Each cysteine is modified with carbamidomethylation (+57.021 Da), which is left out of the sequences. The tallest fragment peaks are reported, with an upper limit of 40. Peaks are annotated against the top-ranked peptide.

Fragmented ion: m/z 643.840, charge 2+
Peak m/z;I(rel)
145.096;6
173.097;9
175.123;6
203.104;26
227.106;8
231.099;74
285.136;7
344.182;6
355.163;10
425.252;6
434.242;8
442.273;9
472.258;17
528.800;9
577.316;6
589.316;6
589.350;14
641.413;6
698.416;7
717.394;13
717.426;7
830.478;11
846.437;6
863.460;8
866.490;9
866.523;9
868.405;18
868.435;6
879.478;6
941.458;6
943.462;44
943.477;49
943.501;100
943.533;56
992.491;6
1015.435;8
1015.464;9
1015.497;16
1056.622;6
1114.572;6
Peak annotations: 442.273 -> y4, 589.350 -> y5 +F, 717.394 -> y6 +Q, 846.437 -> y7 +E, 943.501 -> y8 +P, 472.258 -> y8++, 528.800 -> y9++ +I, 231.099 -> b2 +TE, 344.182 -> b3 +I, 425.252 -> y4-NH3, 203.104 -> a2, 355.163 -> internal PEQ
ID: TEIPEQFGPIR - 99%
Chemical formula: C58H91N15O18 | Theoretical neutral mass: 1285.6667 Da | Explained intensity: 45% | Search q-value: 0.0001 | Protein's organism: Homo sapiens | Precursor neutral mass: 1285.665 Da

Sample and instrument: Species: Homo sapiens. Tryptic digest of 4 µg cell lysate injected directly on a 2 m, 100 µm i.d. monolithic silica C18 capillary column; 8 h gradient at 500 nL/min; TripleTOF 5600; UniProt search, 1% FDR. Peptides were generated by digestion with trypsin. Which instrument? TripleTOF 5600.